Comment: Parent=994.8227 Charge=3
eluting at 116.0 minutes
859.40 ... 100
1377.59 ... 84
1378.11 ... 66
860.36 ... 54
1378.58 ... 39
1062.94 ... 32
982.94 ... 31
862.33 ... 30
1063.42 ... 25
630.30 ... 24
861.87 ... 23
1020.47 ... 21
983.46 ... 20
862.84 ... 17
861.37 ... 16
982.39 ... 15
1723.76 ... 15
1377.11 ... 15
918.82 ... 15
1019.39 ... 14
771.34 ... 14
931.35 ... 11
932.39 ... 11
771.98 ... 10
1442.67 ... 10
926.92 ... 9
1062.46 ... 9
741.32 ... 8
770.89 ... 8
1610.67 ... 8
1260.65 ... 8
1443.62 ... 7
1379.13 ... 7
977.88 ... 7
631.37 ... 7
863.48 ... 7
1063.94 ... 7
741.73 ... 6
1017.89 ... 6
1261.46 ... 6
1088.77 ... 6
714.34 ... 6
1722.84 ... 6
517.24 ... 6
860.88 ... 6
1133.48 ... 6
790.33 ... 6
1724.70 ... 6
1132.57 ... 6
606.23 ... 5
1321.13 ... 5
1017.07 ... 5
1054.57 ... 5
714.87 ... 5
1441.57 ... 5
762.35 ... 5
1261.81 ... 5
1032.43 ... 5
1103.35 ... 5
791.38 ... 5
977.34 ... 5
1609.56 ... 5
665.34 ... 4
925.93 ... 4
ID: (tmtpro)-WDPEVTC(cam)SMAQIQLC(cam)PPPPQIPN
Confidence: highly likely
Modifications: a TMTpro tag on the N-terminus, carbamidomethylation on C7 and carbamidomethylation on C15; Precursor error: +1.8 ppm; Intensity explained: 43%; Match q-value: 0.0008; From protein: Complement factor H (CFH, H9H3P6); Protein's organism: Macaca mulatta
What each peak is: 859.40 y8, 1377.59 b21²⁺, 860.36 y8+i, 1062.94 b15²⁺, 982.94 b14²⁺, 862.33 b12²⁺, 1019.39 y9, 931.35 b5, 741.32 b10²⁺, 1260.65 y11, 1722.84 b12, 1132.57 y10, 606.23 b2, 762.35 y7, 1032.43 b6, 1609.56 b11, 665.34 y6, 925.93 b13²⁺

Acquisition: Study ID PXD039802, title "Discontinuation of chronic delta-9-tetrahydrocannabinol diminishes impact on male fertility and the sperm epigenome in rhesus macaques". In terms of species, the sample is from Macaca mulatta. Recorded for this sample: run type: fraction series; material: seminal fluid; mixed conditions: pre-THC, moderate THC, heavy THC and post-discontinuation samples plus pooled reference. Proteolysis was carried out with trypsin. Data acquired on Orbitrap Fusion. Fragment tolerance: 0.5 m/z.